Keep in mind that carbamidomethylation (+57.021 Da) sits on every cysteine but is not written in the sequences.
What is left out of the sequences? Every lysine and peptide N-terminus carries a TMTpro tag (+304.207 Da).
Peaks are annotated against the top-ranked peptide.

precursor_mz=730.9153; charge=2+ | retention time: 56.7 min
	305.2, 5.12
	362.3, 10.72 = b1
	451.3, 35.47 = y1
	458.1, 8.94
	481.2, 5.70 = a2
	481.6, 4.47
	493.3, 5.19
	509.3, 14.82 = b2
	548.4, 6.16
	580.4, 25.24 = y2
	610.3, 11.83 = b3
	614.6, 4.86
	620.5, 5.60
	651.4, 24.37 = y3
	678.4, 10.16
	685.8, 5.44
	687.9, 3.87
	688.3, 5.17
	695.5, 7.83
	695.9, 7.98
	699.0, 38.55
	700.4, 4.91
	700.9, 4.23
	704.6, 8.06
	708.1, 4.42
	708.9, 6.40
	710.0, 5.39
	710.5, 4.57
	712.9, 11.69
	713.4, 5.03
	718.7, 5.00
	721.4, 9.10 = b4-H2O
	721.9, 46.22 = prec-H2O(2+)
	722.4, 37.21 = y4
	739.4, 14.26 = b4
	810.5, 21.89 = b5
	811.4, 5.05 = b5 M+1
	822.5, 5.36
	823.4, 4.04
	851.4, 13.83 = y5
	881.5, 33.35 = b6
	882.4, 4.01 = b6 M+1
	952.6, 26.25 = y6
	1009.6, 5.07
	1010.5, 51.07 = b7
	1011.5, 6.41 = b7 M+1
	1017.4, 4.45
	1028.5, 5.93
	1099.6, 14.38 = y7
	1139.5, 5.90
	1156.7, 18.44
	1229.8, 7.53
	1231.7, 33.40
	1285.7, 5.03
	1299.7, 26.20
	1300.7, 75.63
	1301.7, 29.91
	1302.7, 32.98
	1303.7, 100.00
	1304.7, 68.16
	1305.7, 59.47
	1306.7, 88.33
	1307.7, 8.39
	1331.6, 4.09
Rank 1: GFTEAAEK (very strong, 99%)
Elemental formula: C53[13C]14H107N11[15N]4O20
Intensity explained: 35%
Bonds covered: 7 of 7
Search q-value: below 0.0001
From protein: Glucanase (KY5_2990c, A0A291Q8X3)
Precursor neutral mass: 1459.816 Da
Residues whose order the peaks leave open: none

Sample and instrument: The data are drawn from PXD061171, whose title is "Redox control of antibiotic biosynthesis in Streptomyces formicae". This sample is of Streptomyces formicae origin. Experimental condition: material: whole-cell biomass; medium: SFM agar; time: 5 days growth. The peptides come from proteins digested with trypsin. Spectra were recorded on Orbitrap Eclipse using CID fragmentation. Low-resolution MS/MS; allow 0.5 m/z on fragment masses.